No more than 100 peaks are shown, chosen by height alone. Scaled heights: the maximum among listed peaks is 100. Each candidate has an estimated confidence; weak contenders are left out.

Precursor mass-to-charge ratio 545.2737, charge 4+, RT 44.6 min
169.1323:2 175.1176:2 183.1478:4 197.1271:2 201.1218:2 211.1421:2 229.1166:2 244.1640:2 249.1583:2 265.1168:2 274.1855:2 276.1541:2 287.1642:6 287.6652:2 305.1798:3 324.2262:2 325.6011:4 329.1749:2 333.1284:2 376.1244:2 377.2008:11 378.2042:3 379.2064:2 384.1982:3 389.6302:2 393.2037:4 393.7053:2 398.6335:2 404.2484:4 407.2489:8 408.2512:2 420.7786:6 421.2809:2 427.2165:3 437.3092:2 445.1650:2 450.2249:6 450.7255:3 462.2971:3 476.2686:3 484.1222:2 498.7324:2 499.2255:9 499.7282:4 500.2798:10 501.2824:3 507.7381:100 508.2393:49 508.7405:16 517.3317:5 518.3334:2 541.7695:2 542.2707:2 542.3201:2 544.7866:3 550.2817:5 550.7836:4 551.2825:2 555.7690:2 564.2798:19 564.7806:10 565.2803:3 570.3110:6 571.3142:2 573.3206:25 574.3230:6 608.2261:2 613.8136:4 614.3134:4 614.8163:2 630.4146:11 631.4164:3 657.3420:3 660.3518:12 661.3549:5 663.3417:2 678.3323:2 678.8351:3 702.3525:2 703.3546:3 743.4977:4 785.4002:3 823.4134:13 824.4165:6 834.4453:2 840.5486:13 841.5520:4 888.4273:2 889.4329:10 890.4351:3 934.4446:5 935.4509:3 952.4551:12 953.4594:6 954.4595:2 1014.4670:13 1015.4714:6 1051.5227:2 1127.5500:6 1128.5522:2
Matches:
* RIHYSQNDLVEYSPVTEK | near certain
Modified residues: none | Precursor error: -4.4 ppm | Matched intensity: 74% | Bonds covered: 14 of 17 | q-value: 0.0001 | Neutral mass: 2177.066 Da | Order taken from the database: R1-H3, E17-K18
Fragment ions: 169.1323: int(PV-CO), 197.1271: int(PV), 201.1218: int(VT), 229.1166: int(DL), 276.1541: y2, 287.1642: y5²⁺, 287.6652: y5²⁺ 13C, 329.1749: b5²⁺, 377.2008: y3, 378.2042: y3 13C, 384.1982: b6-H2O²⁺, 393.2037: b6²⁺, 393.7053: b6²⁺ 13C, 407.2489: b3, 408.2512: b3 13C, 427.2165: int(PVTE), 445.1650: int(SQND), 450.2249: b7²⁺, 450.7255: b7²⁺ 13C, 476.2686: y4, 498.7324: b8-H2O²⁺, 499.2255: b8-NH3²⁺, 499.7282: b8-NH3²⁺ 13C, 507.7381: b8²⁺, 508.2393: b8²⁺ 13C, 508.7405: b8²⁺ 13C2, 542.3201: a4, 555.7690: b9-NH3²⁺, 564.2798: b9²⁺, 564.7806: b9²⁺ 13C, 565.2803: b9²⁺ 13C2, 570.3110: b4, 571.3142: b4 13C, 573.3206: y5, 574.3230: y5 13C, 613.8136: b10²⁺, 614.3134: b10²⁺ 13C, 614.8163: b10²⁺ 13C2, 657.3420: b5, 660.3518: y6, 661.3549: y6 13C, 678.3323: b11²⁺, 678.8351: b11²⁺ 13C, 785.4002: b6, 823.4134: y7, 824.4165: y7 13C, 934.4446: y8-H2O, 935.4509: y8-H2O 13C, 952.4551: y8, 953.4594: y8 13C, 954.4595: y8 13C2, 1014.4670: b8, 1015.4714: b8 13C, 1051.5227: y9, 1127.5500: b9, 1128.5522: b9 13C

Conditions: Proteolytic enzyme: trypsin. Instrument used: Orbitrap Fusion Lumos. Fragmentation used: HCD.